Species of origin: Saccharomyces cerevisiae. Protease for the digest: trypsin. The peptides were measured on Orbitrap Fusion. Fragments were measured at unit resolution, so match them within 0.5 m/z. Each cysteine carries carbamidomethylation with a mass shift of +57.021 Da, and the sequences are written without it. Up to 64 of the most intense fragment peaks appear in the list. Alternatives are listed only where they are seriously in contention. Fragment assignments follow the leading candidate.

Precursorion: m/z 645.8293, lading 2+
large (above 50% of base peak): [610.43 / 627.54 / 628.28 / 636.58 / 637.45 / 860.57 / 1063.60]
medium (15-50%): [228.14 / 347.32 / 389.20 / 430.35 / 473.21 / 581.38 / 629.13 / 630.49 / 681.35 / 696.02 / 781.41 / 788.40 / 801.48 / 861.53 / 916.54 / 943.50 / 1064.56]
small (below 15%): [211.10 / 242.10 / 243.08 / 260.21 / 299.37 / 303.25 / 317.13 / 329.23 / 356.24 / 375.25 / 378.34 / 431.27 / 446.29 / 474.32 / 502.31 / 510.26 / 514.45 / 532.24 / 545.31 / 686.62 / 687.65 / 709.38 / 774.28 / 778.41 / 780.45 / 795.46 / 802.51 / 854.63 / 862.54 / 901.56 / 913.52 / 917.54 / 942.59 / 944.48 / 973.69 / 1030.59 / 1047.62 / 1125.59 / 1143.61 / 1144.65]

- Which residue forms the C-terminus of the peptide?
  Residue: lysine (K).

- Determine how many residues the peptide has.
  The peptide is 11 residues long.

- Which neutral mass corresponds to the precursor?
  First m/z − 1.00728, then × 2: 1289.644 Da.

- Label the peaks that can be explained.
  378.34 y3
801.48 y7
916.54 y8
1063.60 y9
532.24 y9²⁺
228.14 b2
375.25 b3
913.52 b8
211.10 b2-NH3
473.21 b4-NH3
347.32 a3
636.58 parent-H2O²⁺
802.51 y7 iso1
917.54 y8 iso1
1064.56 y9 iso1

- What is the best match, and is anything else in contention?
  VQFDPLNVACK
Probability: 99%